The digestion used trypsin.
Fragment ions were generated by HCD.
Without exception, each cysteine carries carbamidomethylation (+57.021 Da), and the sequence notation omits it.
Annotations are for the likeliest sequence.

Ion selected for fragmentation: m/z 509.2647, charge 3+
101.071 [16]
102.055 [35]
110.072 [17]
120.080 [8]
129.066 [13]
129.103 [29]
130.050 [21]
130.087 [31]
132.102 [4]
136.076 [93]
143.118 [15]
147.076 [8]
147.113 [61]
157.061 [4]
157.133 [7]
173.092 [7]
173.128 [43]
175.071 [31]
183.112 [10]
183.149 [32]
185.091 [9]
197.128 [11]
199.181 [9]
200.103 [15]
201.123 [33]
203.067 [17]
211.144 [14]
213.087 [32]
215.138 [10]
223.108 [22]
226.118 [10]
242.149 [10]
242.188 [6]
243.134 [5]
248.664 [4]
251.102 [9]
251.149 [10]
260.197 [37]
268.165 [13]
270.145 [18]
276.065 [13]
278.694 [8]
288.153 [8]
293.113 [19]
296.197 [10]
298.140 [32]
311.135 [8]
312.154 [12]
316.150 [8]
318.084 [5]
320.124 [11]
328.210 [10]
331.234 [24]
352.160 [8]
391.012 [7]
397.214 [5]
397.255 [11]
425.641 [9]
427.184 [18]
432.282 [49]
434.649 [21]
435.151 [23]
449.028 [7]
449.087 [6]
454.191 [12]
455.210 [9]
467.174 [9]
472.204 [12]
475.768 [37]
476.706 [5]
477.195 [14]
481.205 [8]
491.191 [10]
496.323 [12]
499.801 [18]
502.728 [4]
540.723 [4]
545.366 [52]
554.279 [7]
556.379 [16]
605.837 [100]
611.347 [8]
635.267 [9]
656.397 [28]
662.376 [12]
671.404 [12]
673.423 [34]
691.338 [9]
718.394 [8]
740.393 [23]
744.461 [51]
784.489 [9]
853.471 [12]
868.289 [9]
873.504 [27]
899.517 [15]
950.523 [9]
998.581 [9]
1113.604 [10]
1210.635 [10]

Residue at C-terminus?
Lysine, K.

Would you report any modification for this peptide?
No, there is none to report.

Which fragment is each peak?
101.071 -> imm(Q) | 102.055 -> imm(E) | 129.103 -> y1-18 | 130.087 -> y1-17 | 136.076 -> imm(Y) | 147.113 -> y1 | 175.071 -> a2 | 203.067 -> b2 | 242.188 -> y2-18 | 260.197 -> y2 | 288.153 -> a3 | 298.140 -> b3-18 | 316.150 -> b3 | 328.210 -> y6-18(2+) | 331.234 -> y3 | 432.282 -> y4 | 467.174 -> SSYE internal | 472.204 -> b5-18 | 545.366 -> y5 | 635.267 -> b6-18 | 656.397 -> y6-17 | 673.423 -> y6 | 744.461 -> y7 | 873.504 -> y8 | 1210.635 -> y11

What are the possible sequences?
{"DSISSYEAQITALK": "99%"}

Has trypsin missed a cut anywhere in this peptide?
Count: 0.

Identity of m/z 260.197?
The ion observed at m/z 260.197 is y2. It represents the last 2 residues (LK), charge 1+.